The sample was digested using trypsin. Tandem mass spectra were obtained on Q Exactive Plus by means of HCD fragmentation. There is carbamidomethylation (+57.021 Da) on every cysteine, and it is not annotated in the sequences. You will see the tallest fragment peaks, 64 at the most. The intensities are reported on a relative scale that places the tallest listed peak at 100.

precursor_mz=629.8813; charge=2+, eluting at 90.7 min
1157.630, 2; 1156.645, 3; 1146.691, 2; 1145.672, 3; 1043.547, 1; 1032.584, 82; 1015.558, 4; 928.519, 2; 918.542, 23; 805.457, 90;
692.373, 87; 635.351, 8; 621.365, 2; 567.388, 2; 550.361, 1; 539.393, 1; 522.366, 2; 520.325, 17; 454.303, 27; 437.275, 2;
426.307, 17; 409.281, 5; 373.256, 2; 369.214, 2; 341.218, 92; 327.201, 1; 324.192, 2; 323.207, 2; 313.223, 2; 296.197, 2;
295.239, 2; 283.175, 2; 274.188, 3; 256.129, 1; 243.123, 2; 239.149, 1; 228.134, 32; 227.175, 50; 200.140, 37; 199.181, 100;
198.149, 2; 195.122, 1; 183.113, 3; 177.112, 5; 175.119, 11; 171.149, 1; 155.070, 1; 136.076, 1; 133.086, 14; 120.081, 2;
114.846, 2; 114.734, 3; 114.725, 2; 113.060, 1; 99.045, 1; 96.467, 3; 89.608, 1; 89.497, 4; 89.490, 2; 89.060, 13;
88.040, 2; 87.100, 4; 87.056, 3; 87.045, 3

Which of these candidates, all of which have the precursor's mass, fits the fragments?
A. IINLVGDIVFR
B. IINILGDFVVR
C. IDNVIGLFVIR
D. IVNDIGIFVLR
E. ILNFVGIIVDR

B, sequence IINILGDFVVR. How many b and y ions match? 8 for A, 14 for B, 2 for C, 3 for D and 6 for E.

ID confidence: confident, 99%
Assignments:
mz,ion
87.056,imm(N)
88.040,imm(D)
120.081,imm(F)
175.119,y1+
199.181,a2+
200.140,IN-CO internal
227.175,b2+
228.134,IN internal
274.188,y2+
313.223,a3+
323.207,b3-H2O+
324.192,b3-NH3+
341.218,b3+
373.256,y3+
426.307,a4+
437.275,b4-NH3+
454.303,b4+
520.325,y4+
539.393,a5+
550.361,b5-NH3+
567.388,b5+
621.365,precursor-NH3++
635.351,y5+
692.373,y6+
805.457,y7+
918.542,y8+
1015.558,y9-NH3+
1032.584,y9+
1145.672,y10+